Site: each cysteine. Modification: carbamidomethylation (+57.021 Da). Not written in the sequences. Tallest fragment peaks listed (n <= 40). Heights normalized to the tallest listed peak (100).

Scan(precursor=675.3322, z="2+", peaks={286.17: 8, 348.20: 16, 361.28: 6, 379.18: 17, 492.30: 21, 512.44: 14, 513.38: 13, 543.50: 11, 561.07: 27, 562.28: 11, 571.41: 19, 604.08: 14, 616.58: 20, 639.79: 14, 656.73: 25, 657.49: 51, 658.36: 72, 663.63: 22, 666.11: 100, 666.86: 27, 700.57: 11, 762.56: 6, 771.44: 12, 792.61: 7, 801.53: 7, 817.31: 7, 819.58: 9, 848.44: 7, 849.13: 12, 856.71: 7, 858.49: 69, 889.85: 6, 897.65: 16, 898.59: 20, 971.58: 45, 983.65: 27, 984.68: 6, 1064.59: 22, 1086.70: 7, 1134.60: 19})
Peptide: NTYISISEEQR(+10)
Match confidence: almost certain
Alternative assignments: none
Modified residues: a heavy SILAC label on R11; Elemental formula: C50[13C]6H90N12[15N]4O22; Precursor mass error: +0.0 ppm; Intensity explained: 47%; Cleavages seen: 6 of 10; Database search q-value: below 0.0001; Measured neutral mass: 1348.650 Da
Explained peaks: 666.11 is parent-H2O^2, 658.36 is y5, 858.49 is y7, 971.58 is y8, 492.30 is b4, 1134.60 is y9, 571.41 is y4, 379.18 is b3, 771.44 is y6, 762.56 is b7-NH3, 361.28 is b3-H2O

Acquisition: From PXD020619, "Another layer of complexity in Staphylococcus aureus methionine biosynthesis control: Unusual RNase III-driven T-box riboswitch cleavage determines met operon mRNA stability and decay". The sample derives from Staphylococcus aureus subsp. aureus str. Newman. The protease used was trypsin. MS2 resolution: low (0.5 m/z tolerance).